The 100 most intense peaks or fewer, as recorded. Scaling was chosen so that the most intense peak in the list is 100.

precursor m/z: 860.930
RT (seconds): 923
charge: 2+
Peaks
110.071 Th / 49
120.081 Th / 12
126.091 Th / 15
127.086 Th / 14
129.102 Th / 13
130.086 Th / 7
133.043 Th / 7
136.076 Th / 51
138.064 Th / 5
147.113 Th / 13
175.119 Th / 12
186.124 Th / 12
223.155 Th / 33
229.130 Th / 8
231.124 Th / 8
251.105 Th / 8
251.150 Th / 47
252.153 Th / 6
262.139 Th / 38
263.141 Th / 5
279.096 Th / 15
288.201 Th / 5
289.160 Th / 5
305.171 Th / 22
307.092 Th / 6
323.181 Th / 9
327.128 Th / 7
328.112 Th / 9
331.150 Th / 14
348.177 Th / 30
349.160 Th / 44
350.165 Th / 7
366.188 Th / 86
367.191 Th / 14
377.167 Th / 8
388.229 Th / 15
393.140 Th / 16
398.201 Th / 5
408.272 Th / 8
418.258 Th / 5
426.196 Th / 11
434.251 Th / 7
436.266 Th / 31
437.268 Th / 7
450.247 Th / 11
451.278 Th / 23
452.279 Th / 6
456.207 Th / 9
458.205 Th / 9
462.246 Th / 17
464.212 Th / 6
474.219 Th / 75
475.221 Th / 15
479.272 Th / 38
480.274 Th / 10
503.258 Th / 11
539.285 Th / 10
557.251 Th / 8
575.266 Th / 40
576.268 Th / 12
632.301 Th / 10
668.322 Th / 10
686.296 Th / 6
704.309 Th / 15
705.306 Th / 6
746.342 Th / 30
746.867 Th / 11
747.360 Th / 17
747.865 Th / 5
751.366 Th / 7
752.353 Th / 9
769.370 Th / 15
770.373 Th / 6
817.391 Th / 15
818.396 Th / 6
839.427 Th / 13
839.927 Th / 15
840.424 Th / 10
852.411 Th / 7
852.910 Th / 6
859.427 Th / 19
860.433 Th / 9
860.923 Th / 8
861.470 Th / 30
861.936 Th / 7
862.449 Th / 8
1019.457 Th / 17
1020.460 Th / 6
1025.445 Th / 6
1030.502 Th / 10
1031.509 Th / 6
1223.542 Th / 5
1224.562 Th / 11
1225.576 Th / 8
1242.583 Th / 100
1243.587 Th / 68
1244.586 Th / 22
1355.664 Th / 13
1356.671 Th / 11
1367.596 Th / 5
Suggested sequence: GK(carb)HLPDNVLETPDDK [probable, 85%] / (carb)-GKHLPDNVLETPDDK [outside chance, 5%]
Modified residues: carbamylation on K2 | Formula: C73H117N21O27 | Protein: BldKB, putative ABC transport system lipoprotein (bldKB, Q93IU2) | Protein positions: 200-214 | Species: Streptomyces coelicolor | Neutral mass: 1719.845 Da
Ion assignments (first sequence):
  110.071 imm H
  129.102 y1-H2O
  130.086 y1-NH3
  147.113 y1
  223.155 internal HL-CO
  229.130 b2
  251.150 internal HL
  252.153 internal HL iso1
  262.139 y2
  263.141 y2 iso1
  327.128 internal PDN
  328.112 internal PDD
  348.177 b3-H2O
  349.160 b3-NH3
  350.165 b3-NH3 iso1
  366.188 b3
  367.191 b3 iso1
  377.167 y3
  426.196 internal PDNV
  451.278 a4
  452.279 a4 iso1
  456.207 y4-H2O
  462.246 b4-NH3
  474.219 y4
  475.221 y4 iso1
  479.272 b4
  480.274 b4 iso1
  539.285 internal PDNVL
  557.251 y5-H2O
  575.266 y5
  576.268 y5 iso1
  668.322 internal PDNVLE
  686.296 y6-H2O
  704.309 y6
  705.306 y6 iso1
  746.867 y13 2+
  817.391 y7
  818.396 y7 iso1
  852.411 prec-NH3 2+
  852.910 prec-NH3 2+ iso1
  860.923 prec 2+
  1030.502 y9
  1031.509 y9 iso1
  1224.562 y11-H2O
  1225.576 y11-H2O iso1
  1242.583 y11
  1243.587 y11 iso1
  1244.586 y11 iso2
  1355.664 y12
  1356.671 y12 iso1

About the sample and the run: The sample originates from Streptomyces coelicolor. Conditions of this sample: strain: M145; material: mycelium cells; medium: TSB with 50 mM glucose; time: log phase, 2 days. Proteins were subjected to digestion with trypsin. The measurements used Q Exactive HF-X as the mass spectrometer and HCD for fragmentation.